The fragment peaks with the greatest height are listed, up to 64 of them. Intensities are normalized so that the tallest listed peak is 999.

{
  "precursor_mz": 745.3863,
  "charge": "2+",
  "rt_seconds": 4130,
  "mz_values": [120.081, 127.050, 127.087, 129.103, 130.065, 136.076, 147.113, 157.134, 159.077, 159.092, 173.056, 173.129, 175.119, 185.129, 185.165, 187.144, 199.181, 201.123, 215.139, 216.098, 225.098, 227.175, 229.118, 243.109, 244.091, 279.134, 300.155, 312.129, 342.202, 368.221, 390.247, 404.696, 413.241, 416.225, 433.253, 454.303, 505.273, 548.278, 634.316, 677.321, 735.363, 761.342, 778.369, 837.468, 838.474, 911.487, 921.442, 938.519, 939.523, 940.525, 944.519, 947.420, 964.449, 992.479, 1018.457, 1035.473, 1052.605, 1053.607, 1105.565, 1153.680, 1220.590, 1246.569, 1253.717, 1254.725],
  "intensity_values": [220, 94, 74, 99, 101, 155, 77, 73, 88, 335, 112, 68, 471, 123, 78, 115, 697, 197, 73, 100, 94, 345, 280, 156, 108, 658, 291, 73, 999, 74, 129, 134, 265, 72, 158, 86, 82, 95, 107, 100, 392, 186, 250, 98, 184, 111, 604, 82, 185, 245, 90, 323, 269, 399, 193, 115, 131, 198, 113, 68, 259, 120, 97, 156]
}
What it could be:
  ILDLAWTEDSK[Carbamyl]R	0.85
PTMs: carbamylation on K11
Elemental formula: C65H104N18O22
Mass error: +0.5 ppm
Explained intensity: 41%
Bond coverage: 8 of 11
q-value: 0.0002
Protein: Uncharacterized protein (PTSG_10906, F2URC4)
Protein positions: 171-182
Neutral mass: 1488.758 Da
Peak labels: 175.119 -> y1+ | 433.253 -> y3+ | 548.278 -> y4+ | 677.321 -> y5+ | 778.369 -> y6+ | 964.449 -> y7+ | 227.175 -> b2+ | 342.202 -> b3+ | 416.225 -> y3-NH3+ | 761.342 -> y6-NH3+ | 947.420 -> y7-NH3+ | 1018.457 -> y8-NH3+ | 1246.569 -> y10-NH3+ | 199.181 -> a2+ | 300.155 -> internal DLA | 413.241 -> internal LDLA | 159.092 -> imm(W)

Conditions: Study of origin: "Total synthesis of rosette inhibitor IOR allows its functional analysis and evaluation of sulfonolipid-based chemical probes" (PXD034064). enzyme=trypsin.